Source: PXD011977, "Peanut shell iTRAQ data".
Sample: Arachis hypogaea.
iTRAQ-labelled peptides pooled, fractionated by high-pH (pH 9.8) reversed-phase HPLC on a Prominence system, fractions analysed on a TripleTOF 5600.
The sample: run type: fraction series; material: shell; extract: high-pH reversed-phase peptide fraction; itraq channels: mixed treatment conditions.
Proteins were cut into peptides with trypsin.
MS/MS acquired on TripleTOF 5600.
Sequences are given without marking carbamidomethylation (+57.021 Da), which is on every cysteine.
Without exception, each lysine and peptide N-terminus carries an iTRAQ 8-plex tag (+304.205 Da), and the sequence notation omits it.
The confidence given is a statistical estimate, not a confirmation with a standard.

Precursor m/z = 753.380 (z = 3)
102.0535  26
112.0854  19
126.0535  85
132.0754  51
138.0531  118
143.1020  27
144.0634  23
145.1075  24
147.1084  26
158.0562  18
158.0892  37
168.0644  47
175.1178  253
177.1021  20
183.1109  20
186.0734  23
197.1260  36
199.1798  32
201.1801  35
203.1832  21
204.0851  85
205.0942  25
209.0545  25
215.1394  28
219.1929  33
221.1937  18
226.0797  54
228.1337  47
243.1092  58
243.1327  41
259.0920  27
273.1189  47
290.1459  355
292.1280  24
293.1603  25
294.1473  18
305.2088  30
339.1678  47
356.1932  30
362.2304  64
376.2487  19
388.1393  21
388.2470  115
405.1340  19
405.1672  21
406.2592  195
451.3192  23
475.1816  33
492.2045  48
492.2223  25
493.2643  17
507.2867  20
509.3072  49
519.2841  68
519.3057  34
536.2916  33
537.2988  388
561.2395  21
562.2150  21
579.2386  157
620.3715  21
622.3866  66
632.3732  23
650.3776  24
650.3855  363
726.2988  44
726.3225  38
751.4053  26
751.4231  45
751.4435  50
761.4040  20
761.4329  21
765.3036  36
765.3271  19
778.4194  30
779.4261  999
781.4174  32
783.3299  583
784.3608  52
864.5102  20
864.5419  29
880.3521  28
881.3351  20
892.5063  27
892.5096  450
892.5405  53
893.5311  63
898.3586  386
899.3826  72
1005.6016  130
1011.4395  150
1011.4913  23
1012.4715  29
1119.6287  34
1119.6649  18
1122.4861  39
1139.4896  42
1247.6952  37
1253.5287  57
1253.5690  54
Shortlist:
#1 TMLELLNQLDGFSSDDR - near certain
Mods: only the fixed ones; Chemical formula: C89[13C]7H156N25[15N]O34S; Monoisotopic mass: 2257.1203 Da; Intensity explained: 72%; Bond coverage: 16 of 16; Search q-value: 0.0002; Measured neutral mass: 2257.118 Da; Order not fixed by the main ion series: none
What each peak is: b4 = 779.43; y7 = 783.33; b5 = 892.51; b2 = 537.30; y8 = 898.36; b3 = 650.39; y2 = 290.15; y1 = 175.12; b1 = 406.26; y5 = 579.24; y9 = 1011.44; b6 = 1005.60; b2-H2O = 519.28; a3 = 622.39; internal NQ = 243.11; y11 = 1253.53; a2 = 509.31; y4 = 492.20; internal LN = 228.13; y2-NH3 = 273.12; y6 = 726.30; y10 = 1139.49; internal LE = 243.13; y10-NH3 = 1122.49; b8 = 1247.70; b7 = 1119.63; y4-NH3 = 475.18; internal LNQ = 356.19; y8-H2O = 880.35; internal LE-CO = 215.14; imm E = 102.05; internal GFS = 292.13; b3-H2O = 632.37; y3 = 405.17; y5-NH3 = 562.22; y10-H2O(2+) = 561.24; y3-NH3 = 388.14; y8-NH3 = 881.34; a5 = 864.51; b4-H2O = 761.40; y7-H2O = 765.33; imm R-NH3 = 112.09